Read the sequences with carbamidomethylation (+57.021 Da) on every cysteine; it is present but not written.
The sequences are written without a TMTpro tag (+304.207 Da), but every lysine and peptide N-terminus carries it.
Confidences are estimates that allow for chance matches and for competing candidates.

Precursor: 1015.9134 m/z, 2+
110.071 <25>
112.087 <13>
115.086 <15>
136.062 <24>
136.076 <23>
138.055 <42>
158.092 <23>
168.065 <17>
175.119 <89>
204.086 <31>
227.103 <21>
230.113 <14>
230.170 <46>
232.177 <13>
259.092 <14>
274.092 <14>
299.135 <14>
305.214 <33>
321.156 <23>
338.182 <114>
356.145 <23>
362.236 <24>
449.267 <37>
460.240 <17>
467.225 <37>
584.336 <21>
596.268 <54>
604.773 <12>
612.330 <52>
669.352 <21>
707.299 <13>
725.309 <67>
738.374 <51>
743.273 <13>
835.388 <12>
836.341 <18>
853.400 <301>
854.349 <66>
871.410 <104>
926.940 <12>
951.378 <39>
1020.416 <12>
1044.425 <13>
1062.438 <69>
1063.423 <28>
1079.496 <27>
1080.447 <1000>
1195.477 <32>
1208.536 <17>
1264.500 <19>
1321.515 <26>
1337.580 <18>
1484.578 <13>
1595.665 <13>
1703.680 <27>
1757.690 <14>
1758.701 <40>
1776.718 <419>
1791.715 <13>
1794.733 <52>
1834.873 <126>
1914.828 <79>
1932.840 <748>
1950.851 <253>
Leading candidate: GSYGS[Phospho]DPEEEEEYR, high, 99%
Molecular formula: C76[13C]7H121N18[15N]2O37P; Calculated mass: 2029.8115 Da; Intensity explained: 52%; Bond coverage: 12 of 13; Order not fixed by the main ion series: P7-E8
Annotation: y8 (1080.447) | b6-H3PO4 (853.400) | y2 (338.182) | y1 (175.119) | y8-H2O (1062.438) | y5 (725.309) | y6 (854.349) | y4 (596.268) | b3 (612.330) | b5-H3PO4 (738.374) | b6 (951.378) | b2 (449.267) | y3 (467.225) | cleaved tag (305.214) | y9 (1195.477) | y8-NH3 (1063.423) | b8-H3PO4 (1079.496) | y11-H3PO4 (1321.515) | b1 (362.236) | y2-NH3 (321.156) | y1-NH3 (158.092) | imm. Y (136.076) | PEE internal (356.145) | a3 (584.336) | b4 (669.352) | PE internal (227.103) | y10-H3PO4 (1264.500) | b10-H3PO4 (1337.580) | b9-H3PO4 (1208.536) | EE internal (259.092) | imm. R-NH3 (112.087) | y5-H2O (707.299) | y12-H3PO4 (1484.578) | PEEEEE internal (743.273) | b12-H3PO4 (1595.665)

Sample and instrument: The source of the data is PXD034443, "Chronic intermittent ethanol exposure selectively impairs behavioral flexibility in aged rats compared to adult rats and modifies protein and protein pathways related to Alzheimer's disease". In terms of species, the sample is from Rattus norvegicus. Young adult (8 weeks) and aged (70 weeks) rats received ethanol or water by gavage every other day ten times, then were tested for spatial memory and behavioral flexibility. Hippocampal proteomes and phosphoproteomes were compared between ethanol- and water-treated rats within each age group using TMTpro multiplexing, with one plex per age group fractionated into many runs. Experimental condition: material: hippocampus; time: young adult (8 weeks old at start); extract: phosphopeptide enrichment; tmt mix: ethanol gavage and water gavage rats; fraction: 3. Protease: trypsin. Instrument: Q Exactive HF.